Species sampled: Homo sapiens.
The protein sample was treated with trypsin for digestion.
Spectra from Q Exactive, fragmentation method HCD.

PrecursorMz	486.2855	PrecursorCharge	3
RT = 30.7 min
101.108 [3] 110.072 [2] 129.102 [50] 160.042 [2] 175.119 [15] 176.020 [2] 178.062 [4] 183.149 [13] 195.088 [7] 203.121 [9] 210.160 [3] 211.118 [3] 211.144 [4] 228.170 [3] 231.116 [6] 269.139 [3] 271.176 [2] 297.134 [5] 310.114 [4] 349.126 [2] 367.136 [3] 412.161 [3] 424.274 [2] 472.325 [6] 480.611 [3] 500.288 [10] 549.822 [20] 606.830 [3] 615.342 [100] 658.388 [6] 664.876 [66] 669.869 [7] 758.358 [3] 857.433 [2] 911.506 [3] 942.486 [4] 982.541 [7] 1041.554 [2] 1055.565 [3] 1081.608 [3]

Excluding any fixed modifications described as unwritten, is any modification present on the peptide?
No, nothing to report.

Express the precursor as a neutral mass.
Evaluating 3 × (m/z − 1.00728) gives 1455.835 Da.

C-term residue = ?
R (arginine).

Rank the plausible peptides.
- KVMVANRGEIAIR (0.99)

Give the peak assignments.
175.119 → y1
472.325 → y4
658.388 → y6
500.288 → y9^2
549.822 → y10^2
615.342 → y11^2
664.876 → y12^2
228.170 → b2
271.176 → y2-NH3
911.506 → y8-NH3
982.541 → y9-NH3
1081.608 → y10-NH3
606.830 → y11-NH3^2
210.160 → b2-H2O
211.144 → b2-NH3
101.108 → a1
480.611 → parent-NH3^3
203.121 → internal VM-CO
231.116 → internal VM